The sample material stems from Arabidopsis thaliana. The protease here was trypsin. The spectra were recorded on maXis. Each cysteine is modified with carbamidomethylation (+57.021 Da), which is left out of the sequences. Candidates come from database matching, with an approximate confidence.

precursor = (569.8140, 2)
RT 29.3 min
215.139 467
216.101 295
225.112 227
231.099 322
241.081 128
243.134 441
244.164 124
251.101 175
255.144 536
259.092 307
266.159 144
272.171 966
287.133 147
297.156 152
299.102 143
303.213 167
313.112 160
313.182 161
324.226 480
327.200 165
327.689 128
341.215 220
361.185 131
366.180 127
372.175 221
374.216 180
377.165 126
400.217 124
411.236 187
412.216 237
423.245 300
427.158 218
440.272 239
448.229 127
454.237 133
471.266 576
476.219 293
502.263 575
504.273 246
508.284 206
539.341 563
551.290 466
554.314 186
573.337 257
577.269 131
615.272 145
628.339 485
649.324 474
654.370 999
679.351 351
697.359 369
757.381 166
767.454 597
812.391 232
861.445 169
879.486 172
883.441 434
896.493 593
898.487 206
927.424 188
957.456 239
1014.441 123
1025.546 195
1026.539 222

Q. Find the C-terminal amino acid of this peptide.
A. That is arginine (R).

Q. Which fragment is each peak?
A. {"a2": 215.14, "b2": 243.13, "y2": 303.21, "y5(2+)": 327.69, "b3": 372.18, "y3-NH3": 423.25, "y3": 440.27, "y8-H2O(2+)": 504.27, "y4": 539.34, "y5": 654.37, "y6": 767.45, "y7": 896.49, "y8": 1025.55}

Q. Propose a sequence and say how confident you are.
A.
  LEELDVHKR 99%

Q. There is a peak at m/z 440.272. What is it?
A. Identity of m/z 440.272: y3 - the last 3 residues (HKR), charge 1+.

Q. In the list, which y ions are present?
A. y2, y3, y4, y5, y6, y7 and y8.

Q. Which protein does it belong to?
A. Lon protease homolog 1, mitochondrial (LON1, P93655), residues 289 to 297 (shared; other genes: 8).